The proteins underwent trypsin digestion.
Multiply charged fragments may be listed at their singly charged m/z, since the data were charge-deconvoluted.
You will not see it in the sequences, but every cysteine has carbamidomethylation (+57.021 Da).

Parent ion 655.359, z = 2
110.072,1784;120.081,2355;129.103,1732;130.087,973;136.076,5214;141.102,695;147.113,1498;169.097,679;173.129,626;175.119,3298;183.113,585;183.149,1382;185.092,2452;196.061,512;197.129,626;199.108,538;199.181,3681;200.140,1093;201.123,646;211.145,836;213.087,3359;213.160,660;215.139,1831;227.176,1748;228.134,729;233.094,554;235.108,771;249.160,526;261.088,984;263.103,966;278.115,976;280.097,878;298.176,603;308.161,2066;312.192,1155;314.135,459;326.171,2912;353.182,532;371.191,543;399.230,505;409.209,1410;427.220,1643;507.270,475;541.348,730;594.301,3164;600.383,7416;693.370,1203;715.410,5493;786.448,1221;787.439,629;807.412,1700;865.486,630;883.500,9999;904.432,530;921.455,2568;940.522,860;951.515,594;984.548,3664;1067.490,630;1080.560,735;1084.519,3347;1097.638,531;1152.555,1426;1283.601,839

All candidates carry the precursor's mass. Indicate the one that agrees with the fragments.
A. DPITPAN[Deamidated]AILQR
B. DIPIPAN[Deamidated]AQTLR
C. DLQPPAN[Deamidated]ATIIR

Choice A, DPITPAN[Deamidated]AILQR. Totals of matched b and y ions: 10 for A, 4 for B and 1 for C.

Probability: 0.99
Identified fragments: internal PA-CO at 141.102; internal PA at 169.097; y1 at 175.119; internal PI-CO at 183.149; a2 at 185.092; internal IT-H2O at 197.129; internal TP at 199.108; internal IL-CO at 199.181; internal PI at 211.145; b2 at 213.087; internal IT at 215.139; internal IL at 227.176; a3 at 298.176; b3-H2O at 308.161; internal PIT at 312.192; b3 at 326.171; internal AN[Deamidated]AI at 371.191; b4-H2O at 409.209; b4 at 427.220; y5 at 600.383; y6 at 715.410; y7 at 786.448; y8 at 883.500; y9 at 984.548; y10 at 1097.638